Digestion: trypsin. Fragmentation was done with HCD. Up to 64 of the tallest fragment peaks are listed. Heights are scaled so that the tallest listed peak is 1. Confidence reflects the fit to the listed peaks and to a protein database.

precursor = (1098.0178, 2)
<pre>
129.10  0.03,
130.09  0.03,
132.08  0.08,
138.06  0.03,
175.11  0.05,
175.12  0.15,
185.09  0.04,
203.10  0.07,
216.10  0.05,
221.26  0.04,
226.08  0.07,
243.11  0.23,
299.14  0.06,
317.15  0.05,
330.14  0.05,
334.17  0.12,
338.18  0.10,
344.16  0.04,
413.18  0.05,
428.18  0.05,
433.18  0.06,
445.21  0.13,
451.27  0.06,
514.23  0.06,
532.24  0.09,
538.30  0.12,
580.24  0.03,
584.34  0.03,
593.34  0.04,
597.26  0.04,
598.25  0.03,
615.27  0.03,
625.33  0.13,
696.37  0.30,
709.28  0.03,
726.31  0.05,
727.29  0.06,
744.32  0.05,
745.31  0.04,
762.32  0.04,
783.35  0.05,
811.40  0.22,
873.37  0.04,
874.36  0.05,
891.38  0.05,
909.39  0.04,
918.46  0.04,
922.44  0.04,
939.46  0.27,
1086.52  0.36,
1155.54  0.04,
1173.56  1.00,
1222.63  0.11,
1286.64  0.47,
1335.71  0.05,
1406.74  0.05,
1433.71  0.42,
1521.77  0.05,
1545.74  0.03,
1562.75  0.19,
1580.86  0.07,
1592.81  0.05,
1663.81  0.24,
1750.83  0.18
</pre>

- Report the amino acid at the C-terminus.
  Arginine (R)

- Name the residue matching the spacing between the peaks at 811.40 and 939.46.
  The step is 128.06; glutamine (Q) has residue mass 128.06 and matches it.

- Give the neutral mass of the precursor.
  By the relation M = (m/z − 1.00728) × 2, M is 2194.021 Da.

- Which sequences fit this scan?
  TTNQSTEFLSFQDASSLYR
Match confidence: 99%

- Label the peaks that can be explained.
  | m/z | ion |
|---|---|
| 175.11 | a2 |
| 175.12 | y1 |
| 185.09 | b2-H2O |
| 203.10 | b2 |
| 216.10 | TN internal |
| 243.11 | NQ internal |
| 299.14 | b3-H2O |
| 317.15 | b3 |
| 330.14 | NQS internal |
| 338.18 | y2 |
| 344.16 | TNQ internal |
| 428.18 | b4-NH3 |
| 445.21 | b4 |
| 451.27 | y3 |
| 514.23 | b5-H2O |
| 532.24 | b5 |
| 538.30 | y4 |
| 615.27 | b6-H2O |
| 625.33 | y5 |
| 696.37 | y6 |
| 744.32 | b7-H2O |
| 745.31 | b7-NH3 |
| 762.32 | b7 |
| 811.40 | y7 |
| 891.38 | b8-H2O |
| 909.39 | b8 |
| 939.46 | y8 |
| 1086.52 | y9 |
| 1155.54 | y10-H2O |
| 1173.56 | y10 |
| 1286.64 | y11 |
| 1433.71 | y12 |
| 1562.75 | y13 |
| 1663.81 | y14 |
| 1750.83 | y15 |

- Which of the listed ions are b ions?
  b2, b3, b4, b5, b7 and b8.

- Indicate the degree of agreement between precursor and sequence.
  Calc. m/z 1098.0162, error +1.5 ppm.